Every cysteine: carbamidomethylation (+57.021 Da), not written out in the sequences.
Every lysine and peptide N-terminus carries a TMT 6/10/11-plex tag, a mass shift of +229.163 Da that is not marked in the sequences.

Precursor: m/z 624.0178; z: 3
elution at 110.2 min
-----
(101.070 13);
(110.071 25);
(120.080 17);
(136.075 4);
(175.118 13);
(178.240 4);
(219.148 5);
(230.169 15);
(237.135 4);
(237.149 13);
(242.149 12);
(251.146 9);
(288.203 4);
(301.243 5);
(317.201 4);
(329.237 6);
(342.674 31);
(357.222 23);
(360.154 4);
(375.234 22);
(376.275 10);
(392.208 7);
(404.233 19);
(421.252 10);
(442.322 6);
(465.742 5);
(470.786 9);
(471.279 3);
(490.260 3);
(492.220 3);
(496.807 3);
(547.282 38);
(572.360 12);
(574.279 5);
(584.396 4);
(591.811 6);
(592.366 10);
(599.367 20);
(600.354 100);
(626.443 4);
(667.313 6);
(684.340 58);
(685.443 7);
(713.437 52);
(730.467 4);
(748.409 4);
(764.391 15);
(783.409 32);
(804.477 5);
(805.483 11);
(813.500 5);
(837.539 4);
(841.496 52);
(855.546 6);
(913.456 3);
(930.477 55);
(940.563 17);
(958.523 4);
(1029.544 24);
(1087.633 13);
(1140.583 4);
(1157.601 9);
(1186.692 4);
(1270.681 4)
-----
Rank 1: SSPVLQVFVHGDSLR
P(correct): 0.99
PTMs: only the fixed ones
Chemical formula: C81[13C]4H137N22[15N]O24
Calculated monoisotopic mass: 1869.0311 Da
Precursor error: +0.2 ppm
Share of listed intensity explained: 79%
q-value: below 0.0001
Protein: Long-chain-fatty-acid--CoA ligase (ACSL5, A0ABI7W132)
Residues: 618-632
Species: Felis catus
Measured neutral mass: 1869.032 Da
Order taken from the database: P3-V4
Fragment annotation: [(101.07, "imm(Q)"), (110.07, "imm(H)"), (120.08, "imm(F)"), (175.12, "y1"), (230.17, "whole tag"), (237.14, "internal-VH"), (242.15, "internal-LQ"), (288.20, "y2"), (317.20, "b1"), (342.67, "y6²⁺"), (357.22, "y3-H2O"), (375.23, "y3"), (392.21, "y7²⁺"), (404.23, "b2"), (465.74, "y8²⁺"), (490.26, "y4"), (547.28, "y5"), (572.36, "a4"), (600.35, "b4"), (667.31, "y6-NH3"), (684.34, "y6"), (685.44, "a5"), (713.44, "b5"), (748.41, "b12²⁺"), (783.41, "y7"), (813.50, "a6"), (841.50, "b6"), (913.46, "y8-NH3"), (930.48, "y8"), (940.56, "b7"), (1029.54, "y9"), (1087.63, "b8"), (1140.58, "y10-NH3"), (1157.60, "y10"), (1186.69, "b9"), (1270.68, "y11")]

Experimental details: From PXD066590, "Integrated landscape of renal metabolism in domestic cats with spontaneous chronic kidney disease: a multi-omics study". Derived from Felis catus. Recorded for this sample: material: kidney cortex. Proteins were proteolysed with trypsin. Recorded on Orbitrap Fusion Lumos.